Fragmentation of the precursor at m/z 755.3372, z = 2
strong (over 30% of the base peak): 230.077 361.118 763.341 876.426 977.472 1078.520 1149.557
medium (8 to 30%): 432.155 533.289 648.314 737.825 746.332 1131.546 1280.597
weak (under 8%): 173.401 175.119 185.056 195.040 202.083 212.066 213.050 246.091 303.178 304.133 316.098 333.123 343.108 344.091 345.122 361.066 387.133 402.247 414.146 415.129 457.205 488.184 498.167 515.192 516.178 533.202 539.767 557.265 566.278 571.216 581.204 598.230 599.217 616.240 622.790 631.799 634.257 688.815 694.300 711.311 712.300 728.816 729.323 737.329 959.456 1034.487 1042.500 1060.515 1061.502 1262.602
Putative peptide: DNMATTLDDMVQR [0.99]
Mods: none; Monoisotopic mass: 1508.6599 Da; Precursor mass error: -0.1 ppm; Matched intensity: 88%; Cleavages seen: 11 of 12; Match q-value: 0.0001; Protein: Protein translocase subunit SecA (secA, A0A0D8FVV7); Protein's organism: Ferrimicrobium acidiphilum; Residues whose order the peaks leave open: D1-N2
Matched peaks:
175.119 y1
202.083 a2
212.066 b2-H2O
213.050 b2-NH3
230.077 b2
246.091 int(NM)
303.178 y2
304.133 int(MAT)
333.123 a3
343.108 b3-H2O
344.091 b3-NH3
361.118 b3
402.247 y3
414.146 b4-H2O
415.129 b4-NH3
432.155 b4
515.192 b5-H2O
516.178 b5-NH3
533.202 b5
533.289 y4
539.767 y9 2+
566.278 y10-H2O 2+
616.240 b6-H2O
631.799 y11-H2O 2+
634.257 b6
648.314 y5
688.815 y12-H2O 2+
729.323 b7-H2O
746.332 parent-H2O 2+
763.341 y6
876.426 y7
959.456 y8-H2O
977.472 y8
1060.515 y9-H2O
1061.502 y9-NH3
1078.520 y9
1131.546 y10-H2O
1149.557 y10
1280.597 y11

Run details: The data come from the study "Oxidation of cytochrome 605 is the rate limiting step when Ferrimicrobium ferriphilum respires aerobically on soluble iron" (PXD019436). The sample material stems from Ferrimicrobium acidiphilum DSM 19497. Recorded for this sample: run type: fraction series; strain: DSM 19497; material: cells; fraction: basic reverse phase fraction 06. Cleaved with trypsin. MS instrument: Orbitrap Fusion | fragmentation: HCD.